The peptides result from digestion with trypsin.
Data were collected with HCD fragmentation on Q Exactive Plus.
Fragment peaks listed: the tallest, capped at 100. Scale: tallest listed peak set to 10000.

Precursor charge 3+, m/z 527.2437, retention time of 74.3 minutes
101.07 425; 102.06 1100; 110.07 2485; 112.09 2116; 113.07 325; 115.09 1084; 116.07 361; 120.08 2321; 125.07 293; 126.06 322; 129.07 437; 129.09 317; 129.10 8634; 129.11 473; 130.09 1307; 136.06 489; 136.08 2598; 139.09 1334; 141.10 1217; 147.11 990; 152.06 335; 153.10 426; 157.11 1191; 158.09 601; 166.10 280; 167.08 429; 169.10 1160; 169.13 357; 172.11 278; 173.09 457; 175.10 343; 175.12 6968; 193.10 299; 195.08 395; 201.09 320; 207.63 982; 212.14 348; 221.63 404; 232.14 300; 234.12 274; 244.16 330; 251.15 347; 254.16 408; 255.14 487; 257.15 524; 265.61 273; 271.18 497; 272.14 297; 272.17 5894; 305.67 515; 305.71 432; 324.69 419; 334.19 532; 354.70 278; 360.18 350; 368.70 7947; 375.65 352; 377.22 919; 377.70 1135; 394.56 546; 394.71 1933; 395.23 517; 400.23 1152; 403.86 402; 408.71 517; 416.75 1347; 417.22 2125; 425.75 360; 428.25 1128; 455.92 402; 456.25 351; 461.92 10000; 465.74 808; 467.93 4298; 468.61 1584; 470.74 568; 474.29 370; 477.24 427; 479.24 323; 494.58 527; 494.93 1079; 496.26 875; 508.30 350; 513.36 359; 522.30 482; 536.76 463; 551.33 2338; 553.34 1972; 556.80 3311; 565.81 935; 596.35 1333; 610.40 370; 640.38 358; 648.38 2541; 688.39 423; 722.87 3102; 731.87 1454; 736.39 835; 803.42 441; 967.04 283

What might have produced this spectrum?
- RREAPGS[+79.9663]PPLS[+79.9663]PR | 99%

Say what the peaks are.
175.12  y1
272.17  y2
157.11  b2 2+
221.63  b3 2+
257.15  b4 2+
305.67  b5 2+
334.19  b6 2+
158.09  y1-NH3
254.16  y2-H2O
255.14  y2-NH3
551.33  y5-H3PO4
648.38  y6-H3PO4
324.69  y6-H3PO4 2+
496.26  b4-NH3
736.39  b7-H3PO4
368.70  b7-H3PO4 2+
417.22  b8-H3PO4 2+
129.11  a1
494.58  prec-H3PO4 3+
102.06  Imm-E
112.09  Imm-R-NH3

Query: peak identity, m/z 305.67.
That peak, m/z 305.67, is b5 2+: the first 5 residues (RREAP), charge 2+.

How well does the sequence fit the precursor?
That is an error of +1.5 ppm, since the calculated m/z is 527.2429.